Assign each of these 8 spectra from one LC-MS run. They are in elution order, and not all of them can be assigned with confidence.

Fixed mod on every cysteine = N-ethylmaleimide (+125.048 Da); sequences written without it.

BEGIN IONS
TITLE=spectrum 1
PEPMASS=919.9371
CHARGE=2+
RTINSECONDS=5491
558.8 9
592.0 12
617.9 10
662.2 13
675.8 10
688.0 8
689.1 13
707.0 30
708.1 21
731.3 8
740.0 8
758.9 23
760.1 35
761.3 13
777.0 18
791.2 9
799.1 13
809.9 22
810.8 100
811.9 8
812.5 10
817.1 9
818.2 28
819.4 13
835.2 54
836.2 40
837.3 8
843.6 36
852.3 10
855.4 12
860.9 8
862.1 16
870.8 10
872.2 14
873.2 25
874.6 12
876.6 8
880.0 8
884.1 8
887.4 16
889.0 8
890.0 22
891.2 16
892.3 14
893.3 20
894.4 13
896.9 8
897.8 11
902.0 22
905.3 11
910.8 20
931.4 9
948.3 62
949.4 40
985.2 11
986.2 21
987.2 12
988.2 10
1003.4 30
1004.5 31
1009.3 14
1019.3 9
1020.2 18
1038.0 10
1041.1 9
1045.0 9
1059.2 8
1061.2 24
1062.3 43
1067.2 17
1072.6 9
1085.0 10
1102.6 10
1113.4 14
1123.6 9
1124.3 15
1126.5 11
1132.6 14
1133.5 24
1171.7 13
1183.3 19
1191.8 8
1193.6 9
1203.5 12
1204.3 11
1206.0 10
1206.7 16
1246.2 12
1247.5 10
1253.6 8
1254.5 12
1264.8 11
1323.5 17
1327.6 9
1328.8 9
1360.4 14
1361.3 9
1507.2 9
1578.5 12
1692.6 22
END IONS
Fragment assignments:
592.0 → y5
707.0 → y6 +D
835.2 → y7 +Q
948.3 → y8 +I
1061.2 → y9 +L
1203.5 → y11 +AA
777.0 → b7
1003.4 → b9 +LI
818.2 → y7-NH3
617.9 → b5-NH3
688.0 → b6-H2O
758.9 → b7-H2O
760.1 → b7-NH3
985.2 → b9-H2O
986.2 → b9-NH3
689.1 → b6-NH3 or y6-H2O
949.4 → y8 13C
987.2 → b9-NH3 13C
1204.3 → y11 13C
Shortlist:
* ENFDEAALIQDIM(+15.99)ANK at M+1 | 95%
Modifications: oxidation on M13

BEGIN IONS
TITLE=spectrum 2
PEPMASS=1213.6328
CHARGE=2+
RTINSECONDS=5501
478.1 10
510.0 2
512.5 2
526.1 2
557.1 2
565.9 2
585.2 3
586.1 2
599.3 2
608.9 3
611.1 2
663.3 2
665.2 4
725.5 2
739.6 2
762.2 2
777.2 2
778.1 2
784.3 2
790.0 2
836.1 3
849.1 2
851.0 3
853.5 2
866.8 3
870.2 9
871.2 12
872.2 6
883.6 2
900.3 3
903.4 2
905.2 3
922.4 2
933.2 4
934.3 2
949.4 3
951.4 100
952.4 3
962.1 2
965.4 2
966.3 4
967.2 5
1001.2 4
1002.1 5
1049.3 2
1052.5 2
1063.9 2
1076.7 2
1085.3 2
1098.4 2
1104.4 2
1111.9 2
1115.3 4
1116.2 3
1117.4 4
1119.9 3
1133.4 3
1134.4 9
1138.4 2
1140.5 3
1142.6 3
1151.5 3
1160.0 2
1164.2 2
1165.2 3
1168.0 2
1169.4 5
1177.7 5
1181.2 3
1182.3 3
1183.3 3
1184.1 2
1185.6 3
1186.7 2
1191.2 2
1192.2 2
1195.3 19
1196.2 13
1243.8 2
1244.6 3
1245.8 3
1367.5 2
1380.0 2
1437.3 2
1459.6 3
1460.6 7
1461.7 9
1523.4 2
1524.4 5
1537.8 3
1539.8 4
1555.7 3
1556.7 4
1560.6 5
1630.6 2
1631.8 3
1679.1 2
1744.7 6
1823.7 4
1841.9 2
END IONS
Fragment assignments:
585.2 → y5
870.2 → y8 +PST
1001.2 → y9 +M
1115.3 → y10 +N
1459.6 → y14
965.4 → b10
1098.4 → y10-NH3
1169.4 → y11-NH3
1823.7 → y18-H2O
665.2 → b7-NH3
1116.2 → y10 13C
Shortlist:
* QLVANGVIAVSEGANMPSTPEAIR at M+2 | 90%
Modifications: none

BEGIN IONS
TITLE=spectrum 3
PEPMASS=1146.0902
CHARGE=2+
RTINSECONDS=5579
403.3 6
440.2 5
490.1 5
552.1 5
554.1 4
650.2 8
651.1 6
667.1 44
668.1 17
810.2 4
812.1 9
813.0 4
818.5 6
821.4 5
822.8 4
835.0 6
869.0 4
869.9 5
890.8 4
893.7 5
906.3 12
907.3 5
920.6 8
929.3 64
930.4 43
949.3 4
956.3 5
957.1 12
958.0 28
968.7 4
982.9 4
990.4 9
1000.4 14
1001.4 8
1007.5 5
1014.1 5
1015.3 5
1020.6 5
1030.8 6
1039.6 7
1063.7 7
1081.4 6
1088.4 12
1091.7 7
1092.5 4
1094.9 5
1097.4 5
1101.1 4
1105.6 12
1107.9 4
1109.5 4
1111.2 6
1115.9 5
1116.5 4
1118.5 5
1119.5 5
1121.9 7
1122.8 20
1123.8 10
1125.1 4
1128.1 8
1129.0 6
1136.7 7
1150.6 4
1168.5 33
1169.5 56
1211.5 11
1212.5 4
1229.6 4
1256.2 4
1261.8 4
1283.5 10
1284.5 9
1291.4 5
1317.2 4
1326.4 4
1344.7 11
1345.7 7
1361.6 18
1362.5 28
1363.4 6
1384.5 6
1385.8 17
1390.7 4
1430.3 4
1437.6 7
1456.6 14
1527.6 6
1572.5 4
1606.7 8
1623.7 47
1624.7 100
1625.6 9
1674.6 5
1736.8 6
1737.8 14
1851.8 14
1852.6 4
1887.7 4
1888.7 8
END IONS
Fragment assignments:
929.3 → y9
1000.4 → y10 +A
1168.5 → y12 +PA
1283.5 → y13 +D
1384.5 → y14 +T
1623.7 → y17 +PAA
812.1 → y17++
1736.8 → y18 +L
1088.4 → y22++
440.2 → b4
554.1 → b5 +N
667.1 → b6 +L
906.3 → b9 +PAA
1007.5 → b10 +T
1361.6 → b14
1887.7 → b20
1150.6 → y12-H2O
1437.6 → y15-H2O
1606.7 → y17-NH3
650.2 → b6-NH3
990.4 → b10-NH3
1527.6 → b16-H2O
668.1 → b6 13C
907.3 → b9 13C
930.4 → y9 13C
1001.4 → y10 13C
1284.5 → y13 13C
Shortlist:
* DPNLNLPAATDPAAPSGATIIDR at M+1 | 75%
* DPNLN(+0.98)LPAATDPAAPSGATIIDR | 20%
The extra dalton could be deamidation or an isotope peak.

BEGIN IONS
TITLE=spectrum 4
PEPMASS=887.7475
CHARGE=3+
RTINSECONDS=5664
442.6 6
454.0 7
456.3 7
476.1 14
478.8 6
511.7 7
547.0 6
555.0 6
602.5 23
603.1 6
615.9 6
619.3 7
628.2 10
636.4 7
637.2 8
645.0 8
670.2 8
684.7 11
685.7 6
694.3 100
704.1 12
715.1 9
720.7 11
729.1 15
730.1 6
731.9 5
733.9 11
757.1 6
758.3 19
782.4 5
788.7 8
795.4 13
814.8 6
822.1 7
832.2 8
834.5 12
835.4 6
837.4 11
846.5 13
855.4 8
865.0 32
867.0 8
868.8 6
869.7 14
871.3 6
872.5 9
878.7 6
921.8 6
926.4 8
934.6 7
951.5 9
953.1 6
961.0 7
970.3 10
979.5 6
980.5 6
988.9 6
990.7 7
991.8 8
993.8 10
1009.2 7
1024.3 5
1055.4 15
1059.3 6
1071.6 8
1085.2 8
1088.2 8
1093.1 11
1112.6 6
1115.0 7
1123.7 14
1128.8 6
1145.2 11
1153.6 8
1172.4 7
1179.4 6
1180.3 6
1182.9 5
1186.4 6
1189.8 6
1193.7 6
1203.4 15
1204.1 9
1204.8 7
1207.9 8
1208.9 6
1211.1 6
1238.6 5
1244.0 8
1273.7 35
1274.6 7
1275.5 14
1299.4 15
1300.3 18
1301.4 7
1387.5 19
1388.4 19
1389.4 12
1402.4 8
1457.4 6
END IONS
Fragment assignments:
476.1 → y3 +WDR
704.1 → y5 +DL
1203.4 → y10
1387.5 → y12 +PS
694.3 → y12++
758.3 → y13++ +Q
456.3 → b4
757.1 → b7 +DAD
1145.2 → b11
1273.7 → b12 +Q
637.2 → b12++
1093.1 → b21++
628.2 → b12-H2O++
1274.6 → b12 13C
1388.4 → y12 13C
Shortlist:
* RLGEDADISTSQPSPGDVMDLWDR at M+1 | 99%
Modifications: none

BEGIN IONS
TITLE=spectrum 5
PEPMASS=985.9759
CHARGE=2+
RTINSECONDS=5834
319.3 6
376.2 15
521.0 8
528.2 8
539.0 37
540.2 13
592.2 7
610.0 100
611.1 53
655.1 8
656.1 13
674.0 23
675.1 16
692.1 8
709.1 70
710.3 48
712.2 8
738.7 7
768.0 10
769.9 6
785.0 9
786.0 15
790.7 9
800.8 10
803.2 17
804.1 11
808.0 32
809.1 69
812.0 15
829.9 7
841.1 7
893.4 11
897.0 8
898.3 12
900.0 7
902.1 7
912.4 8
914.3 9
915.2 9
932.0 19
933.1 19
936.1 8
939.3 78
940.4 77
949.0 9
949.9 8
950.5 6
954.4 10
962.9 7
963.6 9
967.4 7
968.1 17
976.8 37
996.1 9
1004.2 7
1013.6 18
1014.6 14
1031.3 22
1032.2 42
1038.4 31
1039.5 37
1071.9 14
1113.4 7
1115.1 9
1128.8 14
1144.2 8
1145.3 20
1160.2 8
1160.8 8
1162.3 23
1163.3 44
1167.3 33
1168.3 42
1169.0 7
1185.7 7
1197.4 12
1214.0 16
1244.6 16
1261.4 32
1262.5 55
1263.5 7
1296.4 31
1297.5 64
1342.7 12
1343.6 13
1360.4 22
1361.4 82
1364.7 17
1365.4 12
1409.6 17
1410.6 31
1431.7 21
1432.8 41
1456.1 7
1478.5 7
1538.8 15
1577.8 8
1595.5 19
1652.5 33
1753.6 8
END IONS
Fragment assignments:
376.2 → y4
539.0 → y5 +Y
610.0 → y6 +A
709.1 → y7 +V
808.0 → y8 +V
939.3 → y9 +M
1038.4 → y10 +V
1167.3 → y11 +E
1296.4 → y12 +E
1409.6 → y13 +L
674.0 → b6
803.2 → b7 +E
932.0 → b8 +E
1031.3 → b9 +V
1162.3 → b10 +M
1261.4 → b11 +V
1360.4 → b12 +V
521.0 → y5-H2O
592.2 → y6-H2O
692.1 → y7-NH3
656.1 → b6-H2O
785.0 → b7-H2O
786.0 → b7-NH3
914.3 → b8-H2O
915.2 → b8-NH3
1144.2 → b10-H2O
1145.3 → b10-NH3
540.2 → y5 13C
611.1 → y6 13C
804.1 → b7 13C
Shortlist:
* SDTEQLEEVMVVAYGTAK at M+1 | 99%
Modifications: none

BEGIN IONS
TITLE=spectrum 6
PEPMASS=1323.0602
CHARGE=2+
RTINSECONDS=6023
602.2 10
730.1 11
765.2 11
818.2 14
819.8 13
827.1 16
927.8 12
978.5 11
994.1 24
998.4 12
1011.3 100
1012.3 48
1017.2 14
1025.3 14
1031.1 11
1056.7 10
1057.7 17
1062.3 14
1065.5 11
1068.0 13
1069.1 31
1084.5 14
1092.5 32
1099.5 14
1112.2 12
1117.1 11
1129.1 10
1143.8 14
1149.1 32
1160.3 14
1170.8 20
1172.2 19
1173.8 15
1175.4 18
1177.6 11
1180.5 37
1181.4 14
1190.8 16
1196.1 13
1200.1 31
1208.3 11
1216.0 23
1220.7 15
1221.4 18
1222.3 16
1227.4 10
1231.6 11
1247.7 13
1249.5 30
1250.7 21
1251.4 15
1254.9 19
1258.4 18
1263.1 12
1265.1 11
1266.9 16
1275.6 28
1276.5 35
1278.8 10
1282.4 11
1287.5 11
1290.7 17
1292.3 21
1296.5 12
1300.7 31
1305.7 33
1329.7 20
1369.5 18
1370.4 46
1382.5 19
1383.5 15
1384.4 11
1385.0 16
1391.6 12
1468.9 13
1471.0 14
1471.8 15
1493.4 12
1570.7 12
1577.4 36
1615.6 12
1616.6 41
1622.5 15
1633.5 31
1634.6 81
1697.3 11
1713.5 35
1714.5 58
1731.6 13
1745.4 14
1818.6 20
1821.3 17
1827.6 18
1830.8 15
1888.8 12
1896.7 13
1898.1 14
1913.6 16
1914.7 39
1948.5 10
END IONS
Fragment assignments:
1175.4 → y8
1276.5 → y9 +T
1577.4 → y11 +WD
1714.5 → y12 +H
1827.6 → y13 +L
1914.7 → y14 +S
818.2 → b9
1369.5 → b13
1633.5 → b15 +TY
1200.1 → b21++
1258.4 → y9-H2O
1896.7 → y14-H2O
1615.6 → b15-H2O
Shortlist:
* SGSAIDSISLHWDTYPSHCN(+0.98)TC | 90%
Modifications: deamidation on N20
Protein's organism: Mus musculus

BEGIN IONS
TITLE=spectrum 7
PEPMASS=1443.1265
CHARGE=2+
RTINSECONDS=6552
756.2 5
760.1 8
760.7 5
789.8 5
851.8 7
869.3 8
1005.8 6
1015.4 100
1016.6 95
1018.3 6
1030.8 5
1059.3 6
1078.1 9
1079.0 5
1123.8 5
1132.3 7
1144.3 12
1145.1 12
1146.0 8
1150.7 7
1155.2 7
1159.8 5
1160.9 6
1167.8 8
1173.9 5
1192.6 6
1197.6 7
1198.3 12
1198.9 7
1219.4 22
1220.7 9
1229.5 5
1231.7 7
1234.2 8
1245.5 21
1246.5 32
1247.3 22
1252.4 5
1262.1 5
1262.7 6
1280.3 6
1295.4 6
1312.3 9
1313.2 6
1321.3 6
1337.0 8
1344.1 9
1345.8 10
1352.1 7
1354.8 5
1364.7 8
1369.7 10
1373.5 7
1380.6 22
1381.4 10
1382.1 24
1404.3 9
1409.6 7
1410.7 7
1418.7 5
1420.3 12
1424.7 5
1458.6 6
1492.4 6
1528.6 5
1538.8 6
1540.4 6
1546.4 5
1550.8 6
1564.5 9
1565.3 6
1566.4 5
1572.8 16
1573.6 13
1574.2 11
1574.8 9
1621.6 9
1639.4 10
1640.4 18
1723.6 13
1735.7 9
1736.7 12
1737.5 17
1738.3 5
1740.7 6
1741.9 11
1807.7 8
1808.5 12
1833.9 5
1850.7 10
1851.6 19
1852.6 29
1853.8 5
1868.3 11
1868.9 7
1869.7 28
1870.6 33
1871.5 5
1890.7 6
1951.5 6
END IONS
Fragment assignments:
1015.4 → y11
1144.3 → y12 +E
1245.5 → y13 +T
1572.8 → y15 +CV
1735.7 → y16 +Y
1197.6 → y21++
1262.1 → y22++ +Q(+0.98)
1078.1 → b8
1312.3 → b10 +AY
1540.4 → b11 +C
1639.4 → b12 +V
1740.7 → b13 +T
1869.7 → b14 +E
1132.3 → b9-NH3
1295.4 → b10-NH3
1621.6 → b12-H2O
1723.6 → b13-NH3
1851.6 → b14-H2O
1852.6 → b14-NH3
1079.0 → b8 13C
1313.2 → b10 13C
1736.7 → y16 13C
1870.6 → b14 13C
Shortlist:
* MTEQ(+0.98)PMMCAYCVTEPSAGSDVAAIK at M+1 | 90%
Modifications: deamidation on Q4
Protein's organism: Mus musculus

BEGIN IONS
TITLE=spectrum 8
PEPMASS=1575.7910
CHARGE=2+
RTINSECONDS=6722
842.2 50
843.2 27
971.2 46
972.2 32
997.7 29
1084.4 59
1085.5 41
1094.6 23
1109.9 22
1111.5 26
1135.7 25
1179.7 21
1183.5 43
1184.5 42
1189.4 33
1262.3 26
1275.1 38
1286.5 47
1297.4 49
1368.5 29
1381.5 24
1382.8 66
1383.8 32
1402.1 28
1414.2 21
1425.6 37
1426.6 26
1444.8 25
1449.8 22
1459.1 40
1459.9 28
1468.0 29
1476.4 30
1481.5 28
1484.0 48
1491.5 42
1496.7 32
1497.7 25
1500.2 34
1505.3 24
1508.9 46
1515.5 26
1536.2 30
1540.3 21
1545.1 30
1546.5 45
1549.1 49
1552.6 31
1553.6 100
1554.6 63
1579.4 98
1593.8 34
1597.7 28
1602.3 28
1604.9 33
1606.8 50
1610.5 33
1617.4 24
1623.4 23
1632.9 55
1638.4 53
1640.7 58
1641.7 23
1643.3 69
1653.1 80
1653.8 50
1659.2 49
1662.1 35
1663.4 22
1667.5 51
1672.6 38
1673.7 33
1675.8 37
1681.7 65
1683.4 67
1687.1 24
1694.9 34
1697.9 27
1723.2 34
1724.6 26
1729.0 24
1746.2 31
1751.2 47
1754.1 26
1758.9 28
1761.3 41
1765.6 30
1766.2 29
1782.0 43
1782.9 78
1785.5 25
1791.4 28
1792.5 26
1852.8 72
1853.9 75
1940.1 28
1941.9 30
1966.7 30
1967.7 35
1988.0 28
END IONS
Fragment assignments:
842.2 → y8
971.2 → y9 +E
1084.4 → y10 +L
1183.5 → y11 +V
1425.6 → y13 +EI
1496.7 → y14 +A
1553.6 → y15 +G
1782.0 → y17 +EV
1852.8 → y18 +A
1111.5 → b11
1297.4 → b12 +W
1368.5 → b13 +A
1724.6 → b17
1966.7 → b19 +EI
843.2 → y8 13C
972.2 → y9 13C
1085.5 → y10 13C
1426.6 → y13 13C
1554.6 → y15 13C
1853.9 → y18 13C
1967.7 → b19 13C
Shortlist:
* VTAESNPANINWAEVGAEIVLEATGFFATK at M+1 | 90%
Modifications: none

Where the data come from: Digestion was done with trypsin. Instrument: Orbitrap Fusion Lumos (fragmentation by CID). Fragments were measured at unit resolution, so match them within 0.5 m/z.